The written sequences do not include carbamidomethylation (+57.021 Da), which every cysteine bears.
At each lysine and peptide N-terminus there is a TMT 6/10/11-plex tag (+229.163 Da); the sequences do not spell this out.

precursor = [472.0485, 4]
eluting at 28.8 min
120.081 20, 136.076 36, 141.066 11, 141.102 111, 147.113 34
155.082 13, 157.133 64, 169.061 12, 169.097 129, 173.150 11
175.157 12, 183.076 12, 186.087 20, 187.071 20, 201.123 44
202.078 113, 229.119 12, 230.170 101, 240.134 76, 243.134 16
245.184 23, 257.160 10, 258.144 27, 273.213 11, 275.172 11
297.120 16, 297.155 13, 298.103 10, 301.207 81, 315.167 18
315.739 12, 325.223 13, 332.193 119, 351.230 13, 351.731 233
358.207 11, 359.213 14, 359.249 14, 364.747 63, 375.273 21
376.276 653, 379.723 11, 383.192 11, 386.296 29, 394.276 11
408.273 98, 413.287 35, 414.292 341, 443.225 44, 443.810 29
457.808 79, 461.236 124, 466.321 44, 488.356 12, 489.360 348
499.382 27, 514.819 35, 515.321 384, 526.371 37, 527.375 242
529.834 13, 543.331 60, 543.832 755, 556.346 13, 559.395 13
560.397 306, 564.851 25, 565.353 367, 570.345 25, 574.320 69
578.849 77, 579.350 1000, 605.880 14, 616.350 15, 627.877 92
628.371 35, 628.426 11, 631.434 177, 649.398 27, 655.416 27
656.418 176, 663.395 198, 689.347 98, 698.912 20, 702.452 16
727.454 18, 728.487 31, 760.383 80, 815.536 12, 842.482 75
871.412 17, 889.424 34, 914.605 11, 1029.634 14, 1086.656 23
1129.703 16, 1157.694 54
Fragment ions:
376.276	y1 +K
489.360	y2 +I
245.184	y2^2+
560.397	y3 +A
631.434	y4 +A
728.487	y5 +P
364.747	y5^2+
702.452	b2 +KD
351.731	b2^2+
815.536	b3 +I
408.273	b3^2+
914.605	b4 +V
457.808	b4^2+
1029.634	b5 +D
515.321	b5^2+
1086.656	b6 +G
543.832	b6^2+
1157.694	b7 +A
579.350	b7^2+
627.877	b8^2+ +P
663.395	b9^2+ +A
698.912	b10^2+ +A
359.249	y1-NH3
570.345	b7-H2O^2+
1129.703	a7
141.102	internal AP-CO
169.097	internal AP
201.123	internal DI-CO
229.119	internal DI
240.134	internal APA
297.155	internal GAPA
230.170	tag ion
Possible sequences:
* KDIVDGAPAAIK	99%
Mass error: -0.2 ppm | Explained intensity: 63% | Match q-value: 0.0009 | Source protein: Large ribosomal subunit protein bL12 (rplL, A0A411DIF4) | Protein positions: 86-97 | Precursor neutral mass: 1884.165 Da

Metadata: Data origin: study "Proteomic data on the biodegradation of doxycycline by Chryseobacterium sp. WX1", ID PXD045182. Species sampled: Chryseobacterium sp. P567. Recorded for this sample: strain: WX1; material: cells; time: 24 h; medium: doxycycline degradation medium. Enzyme: trypsin. The measurements used Orbitrap Exploris 480 as the mass spectrometer and HCD for fragmentation.